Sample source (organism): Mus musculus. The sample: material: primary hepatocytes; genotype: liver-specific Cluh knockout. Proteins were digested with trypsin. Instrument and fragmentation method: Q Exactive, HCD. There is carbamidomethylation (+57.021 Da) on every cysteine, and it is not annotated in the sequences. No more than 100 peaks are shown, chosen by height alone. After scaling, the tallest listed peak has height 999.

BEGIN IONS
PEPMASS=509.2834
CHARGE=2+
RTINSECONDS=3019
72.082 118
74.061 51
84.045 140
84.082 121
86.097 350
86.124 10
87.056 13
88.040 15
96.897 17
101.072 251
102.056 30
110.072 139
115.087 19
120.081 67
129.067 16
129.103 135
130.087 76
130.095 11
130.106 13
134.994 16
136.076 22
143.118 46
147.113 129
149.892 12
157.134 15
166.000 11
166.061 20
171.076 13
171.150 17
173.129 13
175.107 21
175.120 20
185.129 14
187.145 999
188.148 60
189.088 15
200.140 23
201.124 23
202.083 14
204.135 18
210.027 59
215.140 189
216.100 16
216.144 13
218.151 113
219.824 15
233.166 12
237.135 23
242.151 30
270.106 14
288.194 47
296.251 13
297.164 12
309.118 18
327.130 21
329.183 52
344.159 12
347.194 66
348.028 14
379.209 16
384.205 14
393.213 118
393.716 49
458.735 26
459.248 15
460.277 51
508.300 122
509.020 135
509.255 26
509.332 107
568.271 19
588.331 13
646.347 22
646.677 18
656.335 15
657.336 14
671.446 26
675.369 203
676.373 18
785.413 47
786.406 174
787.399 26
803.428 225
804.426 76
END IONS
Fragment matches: a1 at 74.061, immonium E-H2O at 84.045, immonium K-NH3 at 84.082, immonium L/I at 86.097, immonium Q at 101.072, immonium E at 102.056, y1-H2O at 129.103, y1-NH3 at 130.087, y1-H2O isotope at 130.106, y1 at 147.113, a2 at 187.145, a2 isotope at 188.148, y2-H2O at 200.140, y2-NH3 at 201.124, b2 at 215.140, int. QS at 216.100, b2 isotope at 216.144, y2 at 218.151, int. LQ at 242.151, y3-H2O at 329.183, int. QSQ at 344.159, y3 at 347.194, y7-H2O++ at 393.213, y7-H2O++ isotope at 393.716, y4 at 460.277, y5 at 588.331, y6 at 675.369, y6 isotope at 676.373, y7-H2O at 785.413, y7-NH3 at 786.406, y7 at 803.428, y7 isotope at 804.426
Sequence: TLQSQLEAK [99%]
Modifications: none | Chemical formula: C43H76N12O16 | Share of listed intensity explained: 71% | Protein: Golgb1 protein (Golgb1, B2RWW2) | Position in protein: 836-844 | Organism: Mus musculus | Measured neutral mass: 1016.552 Da | Residues whose order the peaks leave open: T1-L2